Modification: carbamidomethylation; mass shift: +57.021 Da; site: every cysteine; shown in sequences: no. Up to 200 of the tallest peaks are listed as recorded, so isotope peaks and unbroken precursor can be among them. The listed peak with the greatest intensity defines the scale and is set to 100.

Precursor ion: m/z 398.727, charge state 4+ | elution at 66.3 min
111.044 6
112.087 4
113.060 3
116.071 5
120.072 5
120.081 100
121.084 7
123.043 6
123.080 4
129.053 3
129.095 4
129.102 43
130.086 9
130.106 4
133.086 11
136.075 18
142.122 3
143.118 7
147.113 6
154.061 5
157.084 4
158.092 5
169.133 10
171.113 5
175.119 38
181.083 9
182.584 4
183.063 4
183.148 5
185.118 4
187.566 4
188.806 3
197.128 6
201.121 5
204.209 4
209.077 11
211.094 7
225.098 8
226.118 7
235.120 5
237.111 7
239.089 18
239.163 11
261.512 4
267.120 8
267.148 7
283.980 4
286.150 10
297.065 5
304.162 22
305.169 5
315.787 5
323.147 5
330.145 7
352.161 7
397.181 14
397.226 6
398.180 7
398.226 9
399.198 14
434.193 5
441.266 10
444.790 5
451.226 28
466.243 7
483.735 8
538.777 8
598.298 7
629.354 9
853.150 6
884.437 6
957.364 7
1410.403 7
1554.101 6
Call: LKDAEKPVLFFER (confidence 90%)
Modified residues: none
Intensity explained: 35%
Bonds covered: 5 of 12
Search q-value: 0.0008
Organism: Homo sapiens
Residues whose order the peaks leave open: L1-V8
Annotated peaks: y(1) 175.119, y(2) 304.162, y(3) 451.226, y(3)^2 226.118, y(4) 598.298, b(8)^2 441.266, y(1)-17 158.092, y(2)-18 286.150, immonium R-17 112.087, immonium F 120.081, immonium F+i 121.084, y(2)+i 305.169

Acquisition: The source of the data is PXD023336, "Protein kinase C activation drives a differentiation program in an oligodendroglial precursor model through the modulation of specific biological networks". Origin (species): Homo sapiens. Experimental condition: strain: MO3.13 oligodendroglial cell line; material: cells; treatment: untreated control; medium: DMEM high glucose with 10% FBS. Proteolysis was carried out with trypsin. Spectra from Q Exactive, fragmentation method HCD.